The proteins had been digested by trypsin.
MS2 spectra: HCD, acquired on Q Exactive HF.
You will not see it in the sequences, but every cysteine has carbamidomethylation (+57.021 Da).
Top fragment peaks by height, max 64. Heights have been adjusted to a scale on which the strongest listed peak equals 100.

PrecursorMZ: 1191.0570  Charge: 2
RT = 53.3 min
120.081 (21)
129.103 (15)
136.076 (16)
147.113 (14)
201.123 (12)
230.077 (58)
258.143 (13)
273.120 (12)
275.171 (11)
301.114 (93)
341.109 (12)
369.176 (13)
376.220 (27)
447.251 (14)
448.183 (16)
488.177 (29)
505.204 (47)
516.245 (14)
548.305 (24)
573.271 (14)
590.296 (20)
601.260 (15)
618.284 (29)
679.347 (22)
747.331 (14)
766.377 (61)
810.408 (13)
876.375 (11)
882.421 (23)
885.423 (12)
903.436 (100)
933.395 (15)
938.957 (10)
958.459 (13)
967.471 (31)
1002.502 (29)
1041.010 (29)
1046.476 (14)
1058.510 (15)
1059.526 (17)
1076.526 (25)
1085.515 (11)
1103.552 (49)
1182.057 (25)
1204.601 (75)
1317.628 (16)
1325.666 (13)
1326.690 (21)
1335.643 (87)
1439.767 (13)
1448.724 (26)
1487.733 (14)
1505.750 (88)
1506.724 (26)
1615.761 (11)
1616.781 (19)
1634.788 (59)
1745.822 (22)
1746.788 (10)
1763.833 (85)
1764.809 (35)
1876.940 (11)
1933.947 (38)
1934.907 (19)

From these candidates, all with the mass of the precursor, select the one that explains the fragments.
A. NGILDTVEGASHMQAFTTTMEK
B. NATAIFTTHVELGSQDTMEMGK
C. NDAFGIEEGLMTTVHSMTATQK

C fits best. b and y ions matched: 1 for A, 1 for B and 31 for C.

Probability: 99%
Peak labels: 120.081: immonium F; 129.103: y1-H2O; 147.113: y1; 201.123: internal TV; 230.077: b2; 258.143: y2-NH3; 273.120: a3; 275.171: y2; 301.114: b3; 376.220: y3; 447.251: y4; 448.183: b4; 488.177: b5-NH3; 505.204: b5; 548.305: y5; 590.296: a6; 601.260: b6-NH3; 618.284: b6; 679.347: y6; 747.331: b7; 766.377: y7; 876.375: b8; 882.421: y16(2+); 885.423: y8-H2O; 903.436: y8; 933.395: b9; 938.957: y17(2+); 958.459: y18-H2O(2+); 967.471: y18(2+); 1002.502: y9; 1041.010: y19(2+); 1046.476: b10; 1076.526: y20(2+); 1103.552: y10; 1182.057: precursor-H2O(2+); 1204.601: y11; 1317.628: y12-H2O; 1335.643: y12; 1448.724: y13; 1487.733: y14-H2O; 1505.750: y14; 1616.781: y15-H2O; 1634.788: y15; 1745.822: y16-H2O; 1746.788: y16-NH3; 1763.833: y16; 1933.947: y18